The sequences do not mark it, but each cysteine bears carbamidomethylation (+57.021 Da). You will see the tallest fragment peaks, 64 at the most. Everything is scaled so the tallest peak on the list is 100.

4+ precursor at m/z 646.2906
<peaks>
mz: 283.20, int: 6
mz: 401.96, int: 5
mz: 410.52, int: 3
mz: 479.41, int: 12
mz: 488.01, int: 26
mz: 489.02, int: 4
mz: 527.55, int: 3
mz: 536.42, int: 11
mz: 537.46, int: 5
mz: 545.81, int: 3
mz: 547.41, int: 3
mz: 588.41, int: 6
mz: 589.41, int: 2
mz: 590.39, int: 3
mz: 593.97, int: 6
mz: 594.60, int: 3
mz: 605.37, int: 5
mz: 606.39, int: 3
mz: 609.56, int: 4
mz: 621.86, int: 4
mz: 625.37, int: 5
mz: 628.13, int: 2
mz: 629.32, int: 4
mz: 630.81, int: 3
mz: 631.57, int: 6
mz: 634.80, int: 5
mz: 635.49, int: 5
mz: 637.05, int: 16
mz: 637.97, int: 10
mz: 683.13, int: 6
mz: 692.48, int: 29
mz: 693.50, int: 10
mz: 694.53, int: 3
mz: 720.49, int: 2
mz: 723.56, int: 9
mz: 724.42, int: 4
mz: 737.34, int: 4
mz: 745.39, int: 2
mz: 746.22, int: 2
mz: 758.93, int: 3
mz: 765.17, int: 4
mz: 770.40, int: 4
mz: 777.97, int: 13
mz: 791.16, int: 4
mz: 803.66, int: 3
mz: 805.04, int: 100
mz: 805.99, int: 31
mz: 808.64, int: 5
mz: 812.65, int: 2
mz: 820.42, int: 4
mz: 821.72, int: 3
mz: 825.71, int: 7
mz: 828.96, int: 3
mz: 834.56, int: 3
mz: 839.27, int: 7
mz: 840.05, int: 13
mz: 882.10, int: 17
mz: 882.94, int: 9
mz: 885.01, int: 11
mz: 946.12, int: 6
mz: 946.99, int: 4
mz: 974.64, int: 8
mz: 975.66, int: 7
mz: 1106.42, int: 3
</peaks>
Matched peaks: 488.01 y9^2, 536.42 y4, 537.46 y4 iso1, 635.49 y5, 692.48 y6, 693.50 y6 iso1, 723.56 b12^2, 770.40 b6, 805.04 b13^2, 820.42 y7, 825.71 y15^2, 882.10 b15^2
Candidates, best first:
1. DCHEEVYCGSHAYPGQGVYLLK: 99%
PTMs: only the fixed ones
Elemental formula: C113H164N30O36S2
Precursor error: -1.3 ppm
Bond coverage: 8 of 21
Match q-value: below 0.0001
Precursor neutral mass: 2581.133 Da
Residues the ladder does not order: D1-V6, C8-A12, P14-G15, Y19-K22

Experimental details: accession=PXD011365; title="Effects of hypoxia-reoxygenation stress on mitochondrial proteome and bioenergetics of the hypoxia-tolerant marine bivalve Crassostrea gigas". The sample analysed here came from Magallana gigas. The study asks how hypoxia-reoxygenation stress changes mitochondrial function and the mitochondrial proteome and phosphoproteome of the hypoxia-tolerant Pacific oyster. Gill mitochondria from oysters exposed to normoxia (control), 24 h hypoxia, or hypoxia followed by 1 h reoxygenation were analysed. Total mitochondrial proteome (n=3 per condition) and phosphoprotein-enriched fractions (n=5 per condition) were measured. Conditions of this sample: material: gill mitochondria; extract: phosphoprotein-enriched mitochondrial proteins. Digested with trypsin. Low-resolution MS/MS; allow 0.5 m/z on fragment masses.